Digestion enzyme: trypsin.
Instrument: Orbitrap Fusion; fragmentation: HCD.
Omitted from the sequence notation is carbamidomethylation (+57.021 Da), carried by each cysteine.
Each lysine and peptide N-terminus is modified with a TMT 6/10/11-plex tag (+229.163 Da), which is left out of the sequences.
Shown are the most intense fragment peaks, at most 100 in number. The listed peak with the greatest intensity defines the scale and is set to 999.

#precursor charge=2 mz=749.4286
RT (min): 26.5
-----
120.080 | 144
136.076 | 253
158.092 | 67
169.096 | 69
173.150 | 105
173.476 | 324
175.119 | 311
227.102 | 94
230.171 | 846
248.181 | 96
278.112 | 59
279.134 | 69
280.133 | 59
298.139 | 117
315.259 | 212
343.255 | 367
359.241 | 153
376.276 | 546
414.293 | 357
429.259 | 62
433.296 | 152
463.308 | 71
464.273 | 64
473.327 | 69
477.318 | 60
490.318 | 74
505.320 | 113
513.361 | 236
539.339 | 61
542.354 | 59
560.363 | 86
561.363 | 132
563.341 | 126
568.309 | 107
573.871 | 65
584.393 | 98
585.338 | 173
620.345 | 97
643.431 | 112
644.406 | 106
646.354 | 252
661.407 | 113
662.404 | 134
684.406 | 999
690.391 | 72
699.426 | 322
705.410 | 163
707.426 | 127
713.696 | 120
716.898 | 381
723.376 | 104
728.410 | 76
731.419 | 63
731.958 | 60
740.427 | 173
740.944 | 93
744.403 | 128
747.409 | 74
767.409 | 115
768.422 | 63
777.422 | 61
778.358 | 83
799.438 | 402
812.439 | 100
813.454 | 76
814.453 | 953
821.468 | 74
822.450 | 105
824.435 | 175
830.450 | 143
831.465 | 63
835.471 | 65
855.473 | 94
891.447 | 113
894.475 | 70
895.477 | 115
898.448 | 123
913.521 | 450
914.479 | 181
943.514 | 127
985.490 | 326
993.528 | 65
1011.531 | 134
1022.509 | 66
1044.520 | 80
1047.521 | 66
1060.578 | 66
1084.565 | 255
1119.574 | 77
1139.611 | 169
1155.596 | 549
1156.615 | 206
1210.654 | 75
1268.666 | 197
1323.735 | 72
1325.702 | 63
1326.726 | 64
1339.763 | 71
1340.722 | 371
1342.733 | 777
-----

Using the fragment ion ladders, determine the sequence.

The uncharged mass of the precursor at m/z 749.4286 (2+) is 1496.843 Da.

y ions: C-terminus first, starting mass water plus a proton (19.018):
y1 175.119: +156.101 = R
y3 359.241: +184.122 = maybe A + L/I; order not shown
y5 585.338: +226.097 = maybe E + P; order not shown
y6 684.406: +99.068 = V
y7 799.438: +115.032 = D
y9 985.490: +186.052 = maybe A + D, or E + G; order not shown
y10 1084.565: +99.075 = V
y11 1155.596: +71.031 = A
How far from the last y ion to MH+? 342.25 = L/I with the terminal +229.16

The b-ion series, read from the N-terminus, with a start of 1.007 (one proton):
b1 343.255: +342.248 = L/I with the terminal +229.16
b2 414.293: +71.038 = A
b3 513.361: +99.068 = V
b4 584.393: +71.032 = A
b5 699.426: +115.033 = D
b6 814.453: +115.027 = D
b7 913.521: +99.068 = V
b9 1139.611: +226.090 = maybe E + P; order not shown
b10 1210.654: +71.043 = A
b11 1323.735: +113.081 = L/I
Spacing between the final b ion and MH+ minus water: 156.10 = R

Combined: LAVADDV<gap 226.090>ALR. These steps give only the mass of each gap. Leu and Ile weigh the same, so both are written L.

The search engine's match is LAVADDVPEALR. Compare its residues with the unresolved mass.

The gap of 226.090 is PE, calculated 226.095.
Whole peptide: calculated 1496.840 Da, measured 1496.843.

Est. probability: 99%
Peak identities:
y1-NH3: 158.09
y1: 175.12
whole tag: 230.17
internal PEA: 298.14
a1: 315.26
b1: 343.26
y3: 359.24
b2: 414.29
b3: 513.36
y5-NH3: 568.31
b4: 584.39
y5: 585.34
y6: 684.41
b5: 699.43
prec-H2O++: 740.43
y7: 799.44
b6: 814.45
b7: 913.52
y9: 985.49
y10: 1084.57
b9: 1139.61
y11: 1155.60
b10: 1210.65
b11: 1323.74